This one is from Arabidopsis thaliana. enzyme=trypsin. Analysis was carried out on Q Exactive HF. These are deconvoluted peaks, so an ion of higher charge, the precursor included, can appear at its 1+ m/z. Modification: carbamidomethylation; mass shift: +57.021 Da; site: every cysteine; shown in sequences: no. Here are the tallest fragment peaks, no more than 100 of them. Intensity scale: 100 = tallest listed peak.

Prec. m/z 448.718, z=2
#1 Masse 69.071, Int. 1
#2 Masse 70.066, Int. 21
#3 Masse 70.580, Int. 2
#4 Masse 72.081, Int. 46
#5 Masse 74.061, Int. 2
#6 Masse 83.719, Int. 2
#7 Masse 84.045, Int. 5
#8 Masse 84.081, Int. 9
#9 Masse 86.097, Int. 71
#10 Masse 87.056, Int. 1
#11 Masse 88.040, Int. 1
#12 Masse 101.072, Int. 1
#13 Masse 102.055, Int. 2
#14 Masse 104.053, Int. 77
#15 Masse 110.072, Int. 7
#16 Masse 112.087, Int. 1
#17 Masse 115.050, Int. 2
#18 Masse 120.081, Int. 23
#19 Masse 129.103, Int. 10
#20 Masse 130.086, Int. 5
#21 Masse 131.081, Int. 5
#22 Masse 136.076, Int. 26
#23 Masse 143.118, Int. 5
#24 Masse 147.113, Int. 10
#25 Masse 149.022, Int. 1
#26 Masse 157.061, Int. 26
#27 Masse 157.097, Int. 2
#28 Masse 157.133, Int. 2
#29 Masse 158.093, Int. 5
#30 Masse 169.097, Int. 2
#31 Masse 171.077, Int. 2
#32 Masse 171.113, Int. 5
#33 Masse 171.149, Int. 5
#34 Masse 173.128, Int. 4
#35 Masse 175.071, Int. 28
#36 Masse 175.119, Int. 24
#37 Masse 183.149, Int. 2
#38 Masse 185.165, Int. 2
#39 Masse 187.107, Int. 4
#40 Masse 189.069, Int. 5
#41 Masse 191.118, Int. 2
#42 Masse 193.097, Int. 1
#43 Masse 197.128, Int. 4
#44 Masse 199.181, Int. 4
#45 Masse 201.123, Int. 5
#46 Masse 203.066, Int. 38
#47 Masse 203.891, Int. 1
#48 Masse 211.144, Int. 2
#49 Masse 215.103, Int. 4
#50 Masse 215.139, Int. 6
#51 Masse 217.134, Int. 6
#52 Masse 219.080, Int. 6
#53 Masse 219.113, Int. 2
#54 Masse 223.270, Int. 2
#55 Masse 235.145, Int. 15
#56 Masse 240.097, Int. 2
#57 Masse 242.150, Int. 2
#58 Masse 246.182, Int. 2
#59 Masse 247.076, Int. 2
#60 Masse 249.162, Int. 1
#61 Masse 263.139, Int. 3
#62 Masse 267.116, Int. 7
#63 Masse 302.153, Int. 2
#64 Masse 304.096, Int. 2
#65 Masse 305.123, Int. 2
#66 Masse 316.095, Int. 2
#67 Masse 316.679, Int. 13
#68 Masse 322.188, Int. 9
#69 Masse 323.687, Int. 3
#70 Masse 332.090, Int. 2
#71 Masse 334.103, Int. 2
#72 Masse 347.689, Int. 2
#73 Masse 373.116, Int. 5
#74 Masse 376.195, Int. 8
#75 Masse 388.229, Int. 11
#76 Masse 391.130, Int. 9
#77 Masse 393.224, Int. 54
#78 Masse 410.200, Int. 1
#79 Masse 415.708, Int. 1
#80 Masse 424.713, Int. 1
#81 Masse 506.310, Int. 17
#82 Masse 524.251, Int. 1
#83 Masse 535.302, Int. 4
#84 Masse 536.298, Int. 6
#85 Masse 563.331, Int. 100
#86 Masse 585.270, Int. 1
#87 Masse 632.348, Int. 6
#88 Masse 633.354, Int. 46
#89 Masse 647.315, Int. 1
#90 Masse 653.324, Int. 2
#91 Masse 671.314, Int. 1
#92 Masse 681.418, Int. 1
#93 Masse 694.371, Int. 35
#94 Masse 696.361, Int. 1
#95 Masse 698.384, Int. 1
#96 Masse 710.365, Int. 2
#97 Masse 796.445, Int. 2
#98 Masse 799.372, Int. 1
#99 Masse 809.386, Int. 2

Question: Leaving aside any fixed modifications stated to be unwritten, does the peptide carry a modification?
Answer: The answer is no.

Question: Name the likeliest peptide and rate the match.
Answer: SDMGIAFR
Reliability: 0.99

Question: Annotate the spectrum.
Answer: 175.119 = y1, 322.188 = y2, 393.224 = y3, 506.310 = y4, 563.331 = y5, 694.371 = y6, 347.689 = y6^2, 203.066 = b2, 334.103 = b3, 391.130 = b4, 158.093 = y1-NH3, 376.195 = y3-NH3, 316.095 = b3-H2O, 373.116 = b4-H2O, 175.071 = a2, 143.118 = int(GI-CO), 171.113 = int(GI), 189.069 = int(MG), 191.118 = int(AF-CO), 219.080 = int(DM-CO), 219.113 = int(AF), 242.150 = int(GIA), 247.076 = int(DM), 302.153 = int(MGI), 304.096 = int(DMG), 86.097 = L/I immonium, 88.040 = D immonium, 104.053 = M immonium, 112.087 = R-NH3 immonium, 120.081 = F immonium

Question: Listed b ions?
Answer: b2, b3 and b4.

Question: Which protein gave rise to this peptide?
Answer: Trihelix transcription factor DF1 (DF1, Q9C6K3), residues 75 to 82; number of other genes with the same peptide: 2.

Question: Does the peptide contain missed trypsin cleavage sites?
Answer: The peptide contains none.